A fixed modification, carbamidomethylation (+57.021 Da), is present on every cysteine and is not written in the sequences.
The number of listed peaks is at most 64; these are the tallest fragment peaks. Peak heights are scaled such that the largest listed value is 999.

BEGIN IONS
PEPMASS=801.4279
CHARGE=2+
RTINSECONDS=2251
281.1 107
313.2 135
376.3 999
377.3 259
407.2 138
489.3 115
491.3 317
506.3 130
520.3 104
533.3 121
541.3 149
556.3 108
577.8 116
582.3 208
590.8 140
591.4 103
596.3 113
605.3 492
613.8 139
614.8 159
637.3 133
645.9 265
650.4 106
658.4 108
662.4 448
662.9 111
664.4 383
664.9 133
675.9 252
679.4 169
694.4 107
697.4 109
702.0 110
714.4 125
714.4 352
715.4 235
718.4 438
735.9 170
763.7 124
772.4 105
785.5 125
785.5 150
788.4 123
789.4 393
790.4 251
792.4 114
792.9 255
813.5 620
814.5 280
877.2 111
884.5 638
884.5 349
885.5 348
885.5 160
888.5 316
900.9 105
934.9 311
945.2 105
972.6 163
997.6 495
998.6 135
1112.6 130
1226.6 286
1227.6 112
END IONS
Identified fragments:
| m/z | ion |
|---|---|
| 376.3 | y3 |
| 377.3 | y3+i |
| 491.3 | y4 |
| 605.3 | y5 |
| 662.4 | b13^2 |
| 697.4 | b7-17 |
| 714.4 | b7 |
| 718.4 | y6 |
| 772.4 | y7-17 |
| 785.5 | a8 |
| 789.4 | y7 |
| 790.4 | y7+i |
| 792.4 | precursor-18^2 |
| 813.5 | b8 |
| 814.5 | b8+i |
| 884.5 | b9 |
| 888.5 | y8 |
| 997.6 | b10 |
| 998.6 | b10+i |
| 1226.6 | b12 |
| 1227.6 | b12+i |
Top hit: NSGKVDIVAINDPFI (prob. 0.99)
Modifications: none | Monoisotopic mass: 1600.8461 Da | Intensity explained: 51% | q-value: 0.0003 | Protein: Glyceraldehyde-3-phosphate dehydrogenase (GAPDH, P04406) | Protein's organism: Homo sapiens | Neutral mass: 1600.841 Da | Specificity: one end was not made by the enzyme | Order not shown by the fragments: N1-I7, F14-I15

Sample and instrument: The sample was taken from Homo sapiens. Experimental condition: material: neural retina; clinical group: healthy (no visual impairment). The proteins had been digested by chymotrypsin. The experiment used timsTOF Pro 2 as its mass spectrometer. Low-resolution MS/MS; allow 0.5 m/z on fragment masses.